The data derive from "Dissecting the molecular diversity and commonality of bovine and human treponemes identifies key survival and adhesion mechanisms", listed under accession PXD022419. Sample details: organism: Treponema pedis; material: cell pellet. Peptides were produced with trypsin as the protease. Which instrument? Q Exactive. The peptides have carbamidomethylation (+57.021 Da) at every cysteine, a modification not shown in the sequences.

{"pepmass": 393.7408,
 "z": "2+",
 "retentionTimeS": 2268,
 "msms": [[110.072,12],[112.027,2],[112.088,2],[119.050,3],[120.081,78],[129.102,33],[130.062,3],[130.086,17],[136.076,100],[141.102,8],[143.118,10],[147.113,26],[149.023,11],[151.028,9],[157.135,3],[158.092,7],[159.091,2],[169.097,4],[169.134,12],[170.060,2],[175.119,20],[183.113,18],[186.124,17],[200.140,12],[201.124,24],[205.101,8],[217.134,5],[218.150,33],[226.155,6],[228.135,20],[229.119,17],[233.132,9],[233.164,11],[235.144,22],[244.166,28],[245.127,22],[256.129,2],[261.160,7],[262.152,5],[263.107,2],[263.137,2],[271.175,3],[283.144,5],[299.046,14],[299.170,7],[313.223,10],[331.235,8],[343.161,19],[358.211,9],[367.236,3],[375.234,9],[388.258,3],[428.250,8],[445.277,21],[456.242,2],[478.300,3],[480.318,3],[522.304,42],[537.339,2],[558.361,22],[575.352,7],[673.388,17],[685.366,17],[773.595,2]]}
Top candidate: LDLGGIAK - 0.99
Modified residues: none
Formula: C35H63N9O11
Monoisotopic mass: 785.4647 Da
Matched intensity: 34%
Cleavages seen: 7 of 7
From protein: FAD:protein FMN transferase (TPE_2297, S6A4T9)
Stretches of unproven order: none
Fragment annotation: 218.15 (y2), 129.10 (y1-H2O), 147.11 (y1), 201.12 (a2), 558.36 (y6), 445.28 (y5), 228.14 (internal LGG), 343.16 (internal DLGG), 673.39 (y7), 130.09 (y1-NH3), 229.12 (b2), 200.14 (y2-H2O), 313.22 (y3-H2O), 428.25 (y5-NH3), 331.24 (y3), 299.17 (internal GGIA), 388.26 (y4), 456.24 (b5)